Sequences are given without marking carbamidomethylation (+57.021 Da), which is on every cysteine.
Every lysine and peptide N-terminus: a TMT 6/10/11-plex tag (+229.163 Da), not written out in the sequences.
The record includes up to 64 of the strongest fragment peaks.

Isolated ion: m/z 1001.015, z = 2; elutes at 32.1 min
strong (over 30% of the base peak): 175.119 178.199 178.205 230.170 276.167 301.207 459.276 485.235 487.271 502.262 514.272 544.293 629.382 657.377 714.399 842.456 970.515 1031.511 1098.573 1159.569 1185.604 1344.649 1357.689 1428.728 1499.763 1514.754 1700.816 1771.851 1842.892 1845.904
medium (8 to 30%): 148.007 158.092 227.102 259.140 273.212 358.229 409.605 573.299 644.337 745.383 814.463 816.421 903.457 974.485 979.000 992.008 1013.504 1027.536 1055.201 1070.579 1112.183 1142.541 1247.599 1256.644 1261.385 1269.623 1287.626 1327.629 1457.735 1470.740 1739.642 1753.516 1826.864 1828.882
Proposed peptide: AGEGLGQQGASATAAPETR (99%)
Elemental formula: C79[13C]4H138N25[15N]O31
Bonds covered: 17 of 18
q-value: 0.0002
Source protein: Ras-related protein Rab-32 (Rab32, Q9CZE3)
Residues: 2-20
Measured neutral mass: 2000.015 Da
Residues the ladder does not order: P16-E17
Fragment matches:
y1 175.119
y2 276.167
y4 502.262
y5 573.299
y6 644.337
y7 745.383
y8 816.421
y9 903.457
y10 974.485
y11 1031.511
y12 1159.569
y13 1287.626
y14 1344.649
y15 1457.735
y16 1514.754
y18 1700.816
b1 301.207
b2 358.229
b3 487.271
b4 544.293
b5 657.377
b6 714.399
b7 842.456
b8 970.515
b9 1027.536
b10 1098.573
b11 1185.604
b12 1256.644
b13 1357.689
b14 1428.728
b15 1499.763
y1-NH3 158.092
y2-NH3 259.140
y4-NH3 485.235
y11-H2O 1013.504
y12-NH3 1142.541
y13-H2O 1269.623
y14-NH3 1327.629
a1 273.212
a3 459.276
a5 629.382
a7 814.463
a10 1070.579
prec-H2O++ 992.008
int(PE) 227.102
tag ion 230.170

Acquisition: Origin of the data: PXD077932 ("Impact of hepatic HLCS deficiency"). In terms of species, the sample is from Mus musculus. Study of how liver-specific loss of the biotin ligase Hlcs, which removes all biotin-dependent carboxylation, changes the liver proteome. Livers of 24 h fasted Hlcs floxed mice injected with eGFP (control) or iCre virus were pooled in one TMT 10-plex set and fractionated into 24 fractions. Liver lysed in 8 M urea/TEAB, digested with LysC and trypsin, TMT 10-plex labelled, basic pH reverse-phase fractionation into 24 fractions, each run 2 h on Easy nLC 1200 with Orbitrap Fusion Lumos, HCD MS2. Experimental condition: run type: fraction series; material: liver; genotype: Hlcs floxed; time: 24 h fasted; tmt mix: eGFP-injected control and iCre-injected Hlcs liver knockout; fraction: 7. Protease for the digest: trypsin. Precursors were fragmented using HCD; instrument: Orbitrap Fusion Lumos.